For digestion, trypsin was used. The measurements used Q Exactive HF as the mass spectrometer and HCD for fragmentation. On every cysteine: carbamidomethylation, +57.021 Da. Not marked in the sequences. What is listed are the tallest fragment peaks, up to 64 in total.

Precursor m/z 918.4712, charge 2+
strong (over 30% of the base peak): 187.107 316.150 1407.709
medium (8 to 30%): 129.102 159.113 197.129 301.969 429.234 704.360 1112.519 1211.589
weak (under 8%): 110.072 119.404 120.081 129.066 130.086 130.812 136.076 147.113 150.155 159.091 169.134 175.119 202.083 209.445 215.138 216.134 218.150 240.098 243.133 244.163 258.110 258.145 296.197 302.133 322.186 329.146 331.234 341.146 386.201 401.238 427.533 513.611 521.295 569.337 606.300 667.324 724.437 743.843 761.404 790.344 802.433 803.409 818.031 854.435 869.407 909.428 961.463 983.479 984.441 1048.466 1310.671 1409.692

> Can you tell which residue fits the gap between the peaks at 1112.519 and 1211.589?
The interval measures 99.070 and matches valine (V), residue mass 99.068.

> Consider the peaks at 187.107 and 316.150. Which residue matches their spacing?
That is a gap of 129.043, so it matches glutamate (E) (residue mass 129.043).

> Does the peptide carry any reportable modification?
Modifications to report: none.

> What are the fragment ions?
147.11 is y1 +K, 218.15 is y2 +A, 331.23 is y3 +L, 854.44 is y8, 983.48 is y9 +E, 1112.52 is y10 +E, 1211.59 is y11 +V, 606.30 is y11^2, 1310.67 is y12 +V, 1407.71 is y13 +P, 704.36 is y13^2, 187.11 is b2 +SV, 316.15 is b3 +E, 429.23 is b4 +I, 129.10 is y1-18, 130.09 is y1-17, 159.11 is a2, 401.24 is a4, 169.13 is internal PV-28, 197.13 is internal PV, 215.14 is internal EI-28, 243.13 is internal EI, 296.20 is internal PVV, 322.19 is internal HAL, 110.07 is immonium H

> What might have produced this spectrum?
SVEIPVVEEGEEHALAK
Conf.: 99%

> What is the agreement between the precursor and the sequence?
m/z calculated: 918.4729. Resulting error: -1.9 ppm.